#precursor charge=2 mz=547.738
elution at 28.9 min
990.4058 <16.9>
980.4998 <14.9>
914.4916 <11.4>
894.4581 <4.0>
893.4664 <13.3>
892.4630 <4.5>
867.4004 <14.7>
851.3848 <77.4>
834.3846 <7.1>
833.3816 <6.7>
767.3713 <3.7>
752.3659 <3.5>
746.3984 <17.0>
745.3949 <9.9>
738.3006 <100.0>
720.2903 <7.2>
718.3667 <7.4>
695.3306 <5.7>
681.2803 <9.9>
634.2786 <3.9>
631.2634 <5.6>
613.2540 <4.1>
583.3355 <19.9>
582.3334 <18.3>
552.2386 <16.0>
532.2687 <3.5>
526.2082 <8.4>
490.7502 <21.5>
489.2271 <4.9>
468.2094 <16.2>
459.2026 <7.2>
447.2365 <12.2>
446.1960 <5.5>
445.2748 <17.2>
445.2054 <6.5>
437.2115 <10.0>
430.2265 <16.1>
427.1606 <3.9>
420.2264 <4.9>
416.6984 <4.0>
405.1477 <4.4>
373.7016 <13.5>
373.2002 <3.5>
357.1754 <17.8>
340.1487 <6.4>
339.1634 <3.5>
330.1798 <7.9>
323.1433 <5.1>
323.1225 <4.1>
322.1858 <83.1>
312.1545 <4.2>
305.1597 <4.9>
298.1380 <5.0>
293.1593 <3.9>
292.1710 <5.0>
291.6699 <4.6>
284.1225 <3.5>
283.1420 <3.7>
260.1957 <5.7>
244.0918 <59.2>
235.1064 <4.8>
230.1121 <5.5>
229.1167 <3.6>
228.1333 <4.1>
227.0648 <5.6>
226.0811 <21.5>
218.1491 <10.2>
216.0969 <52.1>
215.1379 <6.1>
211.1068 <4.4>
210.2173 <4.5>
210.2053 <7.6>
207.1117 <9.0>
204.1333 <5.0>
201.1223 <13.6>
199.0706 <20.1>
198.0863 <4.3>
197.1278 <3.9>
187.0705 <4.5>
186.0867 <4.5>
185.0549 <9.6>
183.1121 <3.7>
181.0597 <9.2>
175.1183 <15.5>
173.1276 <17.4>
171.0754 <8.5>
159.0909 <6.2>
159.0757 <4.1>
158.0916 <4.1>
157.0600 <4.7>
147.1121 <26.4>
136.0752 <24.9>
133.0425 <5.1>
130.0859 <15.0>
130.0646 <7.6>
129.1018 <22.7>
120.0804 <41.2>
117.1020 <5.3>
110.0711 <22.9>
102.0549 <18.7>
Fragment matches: 102.05 is imm. E | 120.08 is imm. F | 158.09 is y1-17 | 159.08 is internal-GE-28 | 175.12 is y1 | 187.07 is internal-GE | 216.10 is a2 | 226.08 is b2-18 | 227.06 is b2-17 | 244.09 is b2 | 305.16 is y2-17 | 322.19 is y2 | 339.16 is b3-18 | 340.15 is b3-17 | 357.18 is b3 | 437.21 is y3 | 526.21 is b5-17 | 552.24 is y4 | 681.28 is y5 | 720.29 is y6-18 | 738.30 is y6 | 833.38 is y7-18 | 834.38 is y7-18 isotope | 851.38 is y7
Call: NELGEDDFR
Match probability: 0.99
Chemical formula: C45H67N13O19 | Calculated monoisotopic mass: 1093.4676 Da | Intensity explained: 46% | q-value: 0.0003 | Source protein: Hemicentin-1-like (LOC116297261, A0A6P8I0R0) | Residues: 552-560 | Residues whose order the peaks leave open: N1-E2

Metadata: The sample was prepared from Actinia fragacea. Enzymatic digestion was performed using trypsin. Setup: Q Exactive HF, HCD.